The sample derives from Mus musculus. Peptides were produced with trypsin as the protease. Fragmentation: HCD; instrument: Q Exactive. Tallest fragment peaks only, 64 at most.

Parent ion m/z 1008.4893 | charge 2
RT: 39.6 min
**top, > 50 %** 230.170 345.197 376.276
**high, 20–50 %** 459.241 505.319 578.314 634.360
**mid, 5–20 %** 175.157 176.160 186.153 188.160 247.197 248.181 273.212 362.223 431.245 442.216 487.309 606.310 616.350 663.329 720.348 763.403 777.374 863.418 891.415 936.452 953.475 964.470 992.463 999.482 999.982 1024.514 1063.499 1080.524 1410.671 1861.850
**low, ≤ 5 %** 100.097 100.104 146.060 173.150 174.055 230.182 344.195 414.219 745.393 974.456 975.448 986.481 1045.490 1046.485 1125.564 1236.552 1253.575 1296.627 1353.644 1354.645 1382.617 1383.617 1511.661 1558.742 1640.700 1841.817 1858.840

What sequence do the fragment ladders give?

Taking the precursor at m/z 1008.4893 with its charge of 2+, we get a neutral mass of 2014.964 Da.

y ladder, starting at 19.018 for water plus a proton, read from the C-terminus:
y1 376.276: +357.258 = K(+229.16)
y2 505.319: +129.043 = E
y3 634.360: +129.041 = E
y4 763.403: +129.043 = E
y5 953.475: +190.072 = W(+3.99)
y6 1024.514: +71.039 = A
y7 1125.564: +101.050 = T
y9 1296.627: +171.063 = a gap that may be G + N (this step gives no order)
y10 1353.644: +57.017 = G
y11 1410.671: +57.027 = G
Remaining mass between the last y ion and MH+: 605.30 = a stretch of undetermined residues

b series, reading in from the N-terminus, initial value a proton (1.007):
b1 345.197: +344.190 = D with the terminal +229.16
b2 459.241: +114.044 = N
b3 606.310: +147.069 = F
b4 663.329: +57.019 = G
b5 720.348: +57.019 = G
b6 777.374: +57.026 = G
b7 891.415: +114.041 = N
b8 992.463: +101.048 = T
b9 1063.499: +71.036 = A
b10 1253.575: +190.076 = W(+3.99)
b11 1382.617: +129.042 = E
b12 1511.661: +129.044 = E
b13 1640.700: +129.039 = E
Going from the last b ion to the whole peptide (MH+ minus water): 357.26 = K(+229.16)

Peptide match [TMT6plex]-DNFGGGNTAW[Trp->Kynurenin]EEEK[TMT6plex]; calc. mass 2014.964 Da.

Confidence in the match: 0.90
Fragment annotation: 376.28 is y1, 505.32 is y2, 634.36 is y3, 763.40 is y4, 953.48 is y5, 1024.51 is y6, 1125.56 is y7, 1296.63 is y9, 1353.64 is y10, 1410.67 is y11, 345.20 is b1, 459.24 is b2, 606.31 is b3, 663.33 is b4, 720.35 is b5, 777.37 is b6, 891.42 is b7, 992.46 is b8, 1063.50 is b9, 1253.58 is b10, 1382.62 is b11, 1511.66 is b12, 1640.70 is b13, 487.31 is y2-H2O, 616.35 is y3-H2O, 745.39 is y4-H2O, 936.45 is y5-NH3, 442.22 is b2-NH3, 974.46 is b8-H2O, 1045.49 is b9-H2O, 1236.55 is b10-NH3, 431.25 is a2, 578.31 is a3, 863.42 is a7, 964.47 is a8, 999.48 is prec-H2O²⁺, 999.98 is prec-NH3²⁺, 230.17 is tag ion, 1354.65 is y10 iso1, 1383.62 is b11 iso1